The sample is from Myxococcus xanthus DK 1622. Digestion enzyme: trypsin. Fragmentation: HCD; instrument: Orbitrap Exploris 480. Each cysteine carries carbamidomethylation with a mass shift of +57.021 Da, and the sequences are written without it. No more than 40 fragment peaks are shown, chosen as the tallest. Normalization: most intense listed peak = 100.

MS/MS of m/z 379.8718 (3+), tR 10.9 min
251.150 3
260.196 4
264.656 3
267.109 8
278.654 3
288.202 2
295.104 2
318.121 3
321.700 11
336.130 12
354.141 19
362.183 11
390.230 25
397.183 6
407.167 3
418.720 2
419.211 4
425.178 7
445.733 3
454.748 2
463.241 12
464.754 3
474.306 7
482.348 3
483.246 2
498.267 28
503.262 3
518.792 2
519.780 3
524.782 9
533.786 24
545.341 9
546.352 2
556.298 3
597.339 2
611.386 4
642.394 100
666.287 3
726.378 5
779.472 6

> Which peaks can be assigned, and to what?
internal EH 267.109, y2 288.202, y6++ 321.700, internal SEH-H2O 336.130, internal SEH 354.141, y7++ 390.230, internal ASEH 425.178, y8++ 454.748, y4 474.306, y9++ 498.267, y10-H2O++ 524.782, y10++ 533.786, y5 545.341, y6 642.394

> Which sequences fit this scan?
1. AASEHPASVLR - 99%

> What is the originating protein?
D-alanine-D-alanine ligase family protein (MXAN_4097, Q1D4Z8), residues 681 to 691.

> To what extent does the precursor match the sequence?
Theoretical m/z 379.8719; mass error -0.2 ppm.